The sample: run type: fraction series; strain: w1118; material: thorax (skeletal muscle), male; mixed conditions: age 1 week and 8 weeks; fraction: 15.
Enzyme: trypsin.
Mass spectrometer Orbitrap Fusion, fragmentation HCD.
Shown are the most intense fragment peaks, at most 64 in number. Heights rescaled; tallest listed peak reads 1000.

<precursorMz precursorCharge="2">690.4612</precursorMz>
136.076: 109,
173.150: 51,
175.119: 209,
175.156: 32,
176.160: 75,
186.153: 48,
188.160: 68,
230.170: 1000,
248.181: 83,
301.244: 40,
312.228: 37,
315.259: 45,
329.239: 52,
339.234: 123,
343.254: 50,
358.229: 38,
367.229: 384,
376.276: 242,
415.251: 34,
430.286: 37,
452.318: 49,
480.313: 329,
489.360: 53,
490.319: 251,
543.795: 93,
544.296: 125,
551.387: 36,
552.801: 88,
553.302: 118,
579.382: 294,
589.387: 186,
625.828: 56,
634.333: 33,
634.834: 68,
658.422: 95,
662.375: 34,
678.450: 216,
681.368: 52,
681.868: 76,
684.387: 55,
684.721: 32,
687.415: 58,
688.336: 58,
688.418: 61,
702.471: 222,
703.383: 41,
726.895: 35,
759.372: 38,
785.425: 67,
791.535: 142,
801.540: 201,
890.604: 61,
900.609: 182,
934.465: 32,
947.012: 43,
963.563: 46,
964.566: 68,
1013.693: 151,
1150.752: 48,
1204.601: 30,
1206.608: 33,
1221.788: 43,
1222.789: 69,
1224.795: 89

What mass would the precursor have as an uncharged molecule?
Mass (neutral) 1378.908 Da, computed as (m/z − 1.00728) × 2.

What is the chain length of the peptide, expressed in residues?
8 amino acid residues.

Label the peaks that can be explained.
230.170: intact tag, 312.228: int(LVV), 339.234: a1, 367.229: b1, 376.276: y1, 452.318: a2, 480.313: b2, 490.319: y2, 551.387: a3, 579.382: b3, 589.387: y3, 678.450: b4, 702.471: y4, 791.535: b5, 801.540: y5, 890.604: b6, 900.609: y6, 1013.693: y7

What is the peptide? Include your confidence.
(tmt)-HLVVLVNK(tmt) (confident, 99%)

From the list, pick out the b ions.
b1, b2, b3, b4, b5 and b6.

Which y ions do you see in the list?
y1, y2, y3, y4, y5, y6 and y7.

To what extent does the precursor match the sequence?
Since the calculated m/z is 690.4606, the error works out to +0.9 ppm.